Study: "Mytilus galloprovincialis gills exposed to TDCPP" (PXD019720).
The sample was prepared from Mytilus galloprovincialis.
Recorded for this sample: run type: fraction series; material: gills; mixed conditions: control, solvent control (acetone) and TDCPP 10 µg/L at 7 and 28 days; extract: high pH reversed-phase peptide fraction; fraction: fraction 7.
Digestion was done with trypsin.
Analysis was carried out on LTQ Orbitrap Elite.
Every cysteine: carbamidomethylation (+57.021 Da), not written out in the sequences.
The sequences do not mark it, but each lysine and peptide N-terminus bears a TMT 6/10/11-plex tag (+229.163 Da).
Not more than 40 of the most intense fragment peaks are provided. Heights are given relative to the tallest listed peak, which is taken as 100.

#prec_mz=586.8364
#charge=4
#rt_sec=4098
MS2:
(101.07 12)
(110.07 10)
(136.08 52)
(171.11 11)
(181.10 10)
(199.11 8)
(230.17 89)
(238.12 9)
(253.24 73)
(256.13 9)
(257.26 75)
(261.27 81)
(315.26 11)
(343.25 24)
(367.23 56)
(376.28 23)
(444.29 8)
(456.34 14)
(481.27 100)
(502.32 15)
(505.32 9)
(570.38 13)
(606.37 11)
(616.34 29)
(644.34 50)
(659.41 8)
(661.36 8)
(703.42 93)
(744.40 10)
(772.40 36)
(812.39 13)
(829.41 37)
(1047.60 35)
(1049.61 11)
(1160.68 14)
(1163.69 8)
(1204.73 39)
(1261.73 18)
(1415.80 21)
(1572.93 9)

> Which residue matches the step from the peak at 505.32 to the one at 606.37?
Delta = 101.05; match: threonine (T) (residue mass 101.05).

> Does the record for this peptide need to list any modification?
Negative.

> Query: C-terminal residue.
Lysine (K).

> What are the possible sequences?
HNYQGPTIGSKPTEK
ID confidence: almost certain, 99%

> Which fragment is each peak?
481.27 b(2), 703.42 y(4), 230.17 tag ion, 367.23 b(1), 136.08 Y immonium, 644.34 b(3), 1204.73 y(7), 829.41 b(5), 772.40 b(4), 616.34 a(3), 376.28 y(1), 502.32 int. GSK, 812.39 b(5)-NH3, 101.07 Q immonium, 606.37 y(3), 171.11 int. IG, 181.10 int. PT-H2O, 110.07 H immonium, 744.40 a(4), 1572.93 y(11), 238.12 int. GPT-H2O, 256.13 int. GPT, 505.32 y(2), 199.11 int. PT, 659.41 y(8)^2+

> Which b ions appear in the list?
b1, b2, b3, b4 and b5.

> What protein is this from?
Transgelin (MGAL_10B011673, A0A8B6E9J1), residues 145 to 159 (shared; other genes: 1).